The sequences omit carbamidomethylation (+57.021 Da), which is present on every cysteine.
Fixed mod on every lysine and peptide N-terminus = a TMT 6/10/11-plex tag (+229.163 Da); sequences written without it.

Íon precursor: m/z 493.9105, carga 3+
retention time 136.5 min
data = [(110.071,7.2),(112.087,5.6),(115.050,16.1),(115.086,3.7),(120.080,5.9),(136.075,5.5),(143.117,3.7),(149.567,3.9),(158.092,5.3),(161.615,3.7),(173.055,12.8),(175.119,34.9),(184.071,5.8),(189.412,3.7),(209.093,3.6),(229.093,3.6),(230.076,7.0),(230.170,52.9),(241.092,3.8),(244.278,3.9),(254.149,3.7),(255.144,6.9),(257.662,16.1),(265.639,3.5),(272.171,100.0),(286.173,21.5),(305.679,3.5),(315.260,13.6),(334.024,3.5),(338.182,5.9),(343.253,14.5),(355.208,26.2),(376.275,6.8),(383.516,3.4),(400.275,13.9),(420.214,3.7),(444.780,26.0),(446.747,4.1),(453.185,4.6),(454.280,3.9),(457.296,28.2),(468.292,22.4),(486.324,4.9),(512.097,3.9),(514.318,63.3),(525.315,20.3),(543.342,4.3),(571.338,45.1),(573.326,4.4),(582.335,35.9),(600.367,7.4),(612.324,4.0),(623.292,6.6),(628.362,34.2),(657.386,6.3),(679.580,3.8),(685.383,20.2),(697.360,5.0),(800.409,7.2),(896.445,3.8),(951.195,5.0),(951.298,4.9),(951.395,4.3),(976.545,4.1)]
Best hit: LGGGGGGDGGLT[Phospho]PR (confidence 99%)
Mods: phosphorylation on T12; Chemical formula: C55[13C]4H100N18[15N]O23P; Calculated monoisotopic mass: 1478.7082 Da; Bonds covered: 12 of 13; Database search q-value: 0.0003; Source protein: Uncharacterized protein (CHLRE_04g222550v5, A0A2K3DUC2); Position in protein: 1134-1147; Organism: Chlamydomonas reinhardtii
Matched peaks:
| m/z | ion |
|---|---|
| 112.087 | imm R-NH3 |
| 115.050 | internal-GG |
| 158.092 | y1-NH3 |
| 173.055 | internal-GD |
| 175.119 | y1 |
| 229.093 | internal-GGGG |
| 230.076 | internal-GGD |
| 230.170 | whole tag |
| 255.144 | y2-NH3 |
| 272.171 | y2 |
| 315.260 | a1 |
| 343.253 | b1 |
| 355.208 | y3-H3PO4 |
| 400.275 | b2 |
| 453.185 | y3 |
| 457.296 | b3 |
| 468.292 | y4-H3PO4 |
| 486.324 | a4 |
| 514.318 | b4 |
| 525.315 | y5-H3PO4 |
| 543.342 | a5 |
| 571.338 | b5 |
| 582.335 | y6-H3PO4 |
| 600.367 | a6 |
| 623.292 | y5 |
| 628.362 | b6 |
| 657.386 | a7 |
| 685.383 | b7 |
| 697.360 | y7-H3PO4 |
| 800.409 | b8 |
| 896.445 | b10-H2O |

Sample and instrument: Species of origin: Chlamydomonas reinhardtii. The study asks how the kinase CDKL5 (LF5) is activated by LF2 and how its loss changes cilia in Chlamydomonas. Purified flagella from wild type and lf5 mutant cells, along with CDKL5 mutant and rescued strains, were compared by TMT-labelled proteomics and phosphoproteomics. Each run holds a TMT mix of several strains. Experimental condition: method: TMT 6-plex, Q Exactive Plus. Digest: trypsin. Fragmentation method: HCD.